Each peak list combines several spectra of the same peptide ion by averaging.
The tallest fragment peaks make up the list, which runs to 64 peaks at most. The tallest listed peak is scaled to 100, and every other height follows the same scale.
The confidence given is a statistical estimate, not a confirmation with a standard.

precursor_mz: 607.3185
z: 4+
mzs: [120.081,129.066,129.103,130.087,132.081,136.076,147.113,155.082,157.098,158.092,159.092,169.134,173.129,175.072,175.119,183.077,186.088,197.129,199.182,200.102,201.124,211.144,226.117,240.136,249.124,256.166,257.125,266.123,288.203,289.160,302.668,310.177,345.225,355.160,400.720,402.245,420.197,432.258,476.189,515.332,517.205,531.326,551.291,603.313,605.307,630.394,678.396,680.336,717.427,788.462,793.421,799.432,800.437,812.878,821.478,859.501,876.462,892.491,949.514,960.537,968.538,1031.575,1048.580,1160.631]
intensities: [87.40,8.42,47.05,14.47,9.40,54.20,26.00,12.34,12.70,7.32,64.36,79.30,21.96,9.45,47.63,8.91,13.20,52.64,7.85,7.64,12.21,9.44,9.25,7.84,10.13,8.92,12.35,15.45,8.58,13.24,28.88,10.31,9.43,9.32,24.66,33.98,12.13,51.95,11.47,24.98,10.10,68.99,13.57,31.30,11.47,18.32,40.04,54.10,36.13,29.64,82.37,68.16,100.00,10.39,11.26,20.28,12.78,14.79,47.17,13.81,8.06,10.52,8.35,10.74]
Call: HQATLELTESGVD(me)ATAASVVSVAR (85%) / HQATLELTE(me)SGVDATAASVVSVAR (15%)
The fragments leave the site open.
Modified residues: methylation on D13; Calculated monoisotopic mass: 2425.2449 Da; Explained intensity: 30%; Bond coverage: 13 of 23
Explained peaks for the leading candidate: 158.092: y1-NH3; 175.119: y1; 266.123: b2; 345.225: y3; 420.197: b4-H2O; 432.258: y4; 531.326: y5; 551.291: b5; 630.394: y6; 680.336: b6; 717.427: y7; 788.462: y8; 793.421: b7; 859.501: y9; 876.462: b8-H2O; 1160.631: y12

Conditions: Sample organism: Escherichia coli. For these spectra the fragmentation method was HCD.